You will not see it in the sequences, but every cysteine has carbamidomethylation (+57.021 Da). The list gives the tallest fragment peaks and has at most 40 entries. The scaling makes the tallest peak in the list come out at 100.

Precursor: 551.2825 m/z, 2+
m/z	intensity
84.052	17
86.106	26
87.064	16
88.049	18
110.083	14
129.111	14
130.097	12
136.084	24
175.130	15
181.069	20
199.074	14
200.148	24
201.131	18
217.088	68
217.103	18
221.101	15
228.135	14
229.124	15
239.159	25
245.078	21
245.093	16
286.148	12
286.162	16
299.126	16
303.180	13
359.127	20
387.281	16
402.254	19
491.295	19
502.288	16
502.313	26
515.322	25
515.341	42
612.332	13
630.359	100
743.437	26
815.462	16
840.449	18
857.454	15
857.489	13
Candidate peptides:
#1 DENIDIVRQ, 99%
Observed mass: 1100.550 Da
Order not fixed by the main ion series: D1-E2, R8-Q9
Matched peaks:
| m/z | ion |
|---|---|
| 245.078 | b2 |
| 286.148 | y2-NH3 |
| 303.180 | y2 |
| 359.127 | b3 |
| 402.254 | y3 |
| 515.322 | y4 |
| 630.359 | y5 |
| 743.437 | y6 |
| 840.449 | y7-NH3 |
| 857.489 | y7 |

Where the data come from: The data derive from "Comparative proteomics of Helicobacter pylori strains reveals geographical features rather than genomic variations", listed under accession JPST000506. Experimental condition: organism: Helicobacter pylori. Cleavage enzyme: trypsin.